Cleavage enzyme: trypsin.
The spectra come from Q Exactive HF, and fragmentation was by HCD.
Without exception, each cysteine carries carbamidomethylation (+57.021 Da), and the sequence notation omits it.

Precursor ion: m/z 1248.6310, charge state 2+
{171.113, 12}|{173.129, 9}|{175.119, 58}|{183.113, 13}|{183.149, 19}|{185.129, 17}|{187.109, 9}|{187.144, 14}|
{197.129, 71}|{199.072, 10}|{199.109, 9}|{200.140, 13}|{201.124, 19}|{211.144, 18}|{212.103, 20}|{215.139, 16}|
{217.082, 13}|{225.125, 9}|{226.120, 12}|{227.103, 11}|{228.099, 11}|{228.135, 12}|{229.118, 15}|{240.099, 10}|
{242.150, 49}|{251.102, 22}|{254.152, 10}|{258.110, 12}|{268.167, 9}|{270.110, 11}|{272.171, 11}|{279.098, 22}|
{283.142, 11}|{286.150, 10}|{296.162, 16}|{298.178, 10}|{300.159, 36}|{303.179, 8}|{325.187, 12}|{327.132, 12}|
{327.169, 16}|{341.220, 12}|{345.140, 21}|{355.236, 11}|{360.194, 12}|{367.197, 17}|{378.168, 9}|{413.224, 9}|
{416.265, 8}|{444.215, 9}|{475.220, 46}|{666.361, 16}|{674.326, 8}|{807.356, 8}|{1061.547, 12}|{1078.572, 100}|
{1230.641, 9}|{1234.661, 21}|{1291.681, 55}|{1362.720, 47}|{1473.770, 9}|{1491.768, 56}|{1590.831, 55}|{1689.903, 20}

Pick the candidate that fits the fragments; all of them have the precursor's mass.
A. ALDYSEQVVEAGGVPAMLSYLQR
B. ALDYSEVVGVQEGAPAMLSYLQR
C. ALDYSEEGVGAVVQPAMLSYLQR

Answer: A
A count of matched b and y ions gives 14 for A, 7 for B and 7 for C.

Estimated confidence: very high, 99%
Peak annotations: y1 +R = 175.119, y2 +Q = 303.179, y3 +L = 416.265, y5 +SY = 666.361, y9 = 1078.572, y11 +GV = 1234.661, y12 +G = 1291.681, y13 +A = 1362.720, y14 +E = 1491.768, y15 +V = 1590.831, y16 +V = 1689.903, b2 +AL = 185.129, b3 +D = 300.159, b7 = 807.356, y2-NH3 = 286.150, y9-NH3 = 1061.547, y14-H2O = 1473.770, int. LS-CO = 173.129, int. LS-H2O = 183.113, int. VP = 197.129, int. SE-H2O = 199.072, int. QV-CO = 200.140, int. LS = 201.124, int. SE = 217.082, int. QV = 228.135, int. LD = 229.118, int. EQ-H2O = 240.099, int. LQ = 242.150, int. YS = 251.102, int. GVP = 254.152, int. EQ = 258.110, int. VPA = 268.167, int. DY = 279.098, int. GVPA = 325.187, int. SEQ-H2O = 327.132, int. SEQ = 345.140, int. PAML = 413.224